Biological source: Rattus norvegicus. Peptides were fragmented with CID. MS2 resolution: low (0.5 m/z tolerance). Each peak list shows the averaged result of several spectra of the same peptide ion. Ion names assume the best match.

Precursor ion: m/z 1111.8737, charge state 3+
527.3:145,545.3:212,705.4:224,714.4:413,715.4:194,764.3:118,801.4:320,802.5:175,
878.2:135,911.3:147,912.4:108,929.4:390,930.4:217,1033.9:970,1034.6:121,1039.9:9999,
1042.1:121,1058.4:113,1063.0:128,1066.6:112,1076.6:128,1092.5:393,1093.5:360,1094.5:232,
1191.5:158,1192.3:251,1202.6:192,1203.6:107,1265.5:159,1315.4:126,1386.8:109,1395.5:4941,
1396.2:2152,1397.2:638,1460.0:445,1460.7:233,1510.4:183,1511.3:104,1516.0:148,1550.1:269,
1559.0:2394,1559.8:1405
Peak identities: 705.4: y5 | 1395.5: y25(2+) | 1460.0: y26(2+) | 1559.0: y28(2+) | 1039.9: y28(3+) | 545.3: b5 | 801.4: y6-NH3 | 1033.9: y28-H2O(3+) | 802.5: y6-NH3 iso1
First choice: GC[+57.0215]PTEPYFGSLSALVSQHSISPISLPC[+57.0215]C[+57.0215]LR 0.90
Modifications: carbamidomethylation on C2, carbamidomethylation on C27 and carbamidomethylation on C28 | Chemical formula: C145H229N39O45S3 | Order not fixed by the main ion series: G1-C2, P3-T4, P6-L25, P26-R30